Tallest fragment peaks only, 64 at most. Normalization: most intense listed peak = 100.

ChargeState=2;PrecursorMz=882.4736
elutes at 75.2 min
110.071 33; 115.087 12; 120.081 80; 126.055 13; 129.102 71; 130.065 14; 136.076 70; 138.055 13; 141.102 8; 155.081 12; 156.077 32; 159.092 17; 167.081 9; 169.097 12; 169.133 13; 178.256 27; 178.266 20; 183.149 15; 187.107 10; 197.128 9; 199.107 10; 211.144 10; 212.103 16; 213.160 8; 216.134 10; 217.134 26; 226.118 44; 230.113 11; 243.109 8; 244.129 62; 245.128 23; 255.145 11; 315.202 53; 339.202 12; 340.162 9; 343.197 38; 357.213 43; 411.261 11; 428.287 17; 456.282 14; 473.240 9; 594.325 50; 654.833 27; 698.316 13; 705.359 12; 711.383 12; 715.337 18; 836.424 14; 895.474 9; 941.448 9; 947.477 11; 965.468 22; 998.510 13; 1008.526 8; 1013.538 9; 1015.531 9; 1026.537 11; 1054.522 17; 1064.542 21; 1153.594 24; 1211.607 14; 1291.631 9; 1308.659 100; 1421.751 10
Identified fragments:
156.08 y1 +H
255.15 y2 +V
594.33 y5 +PEL
836.42 y7 +NQ
965.47 y8 +E
1064.54 y9 +V
1211.61 y10 +F
1308.66 y11 +P
654.83 y11(2+)
1421.75 y12 +L
187.11 b2 +VS
244.13 b3 +G
343.20 b4 +V
456.28 b5 +L
705.36 y6-17
1291.63 y11-17
169.10 b2-18
226.12 b3-18
1153.59 b11-17
216.13 a3
315.20 a4
428.29 a5
183.15 internal LP-28
211.14 internal LP
213.16 internal VL
217.13 internal PF-28
243.11 internal NQ
245.13 internal PF
340.16 internal NQP
357.21 internal SGVL
473.24 internal PFVE
715.34 internal PFVENQ
110.07 imm. H
120.08 imm. F
Peptide: VSGVLPFVENQPELVH
Estimated probability: 99%
Molecular formula: C81H126N20O24
Theoretical neutral mass: 1762.9254 Da
Mass error: +4.1 ppm
From protein: Ankyrin repeat domain-containing protein 46 (ANKRD46, Q86W74)
Protein positions: 213-228
Species: Homo sapiens
Measured neutral mass: 1762.933 Da
Order taken from the database: V1-S2, N10-Q11, P12-L14

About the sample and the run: The sample under study is from Homo sapiens. Conditions of this sample: material: brain tumor tissue; clinical group: medulloblastoma; extract: HLA class II immunoprecipitation (Tü39 and L243). Data were acquired on peptides that had not been treated with a protease. MS/MS on Orbitrap Fusion Lumos, fragmentation by HCD.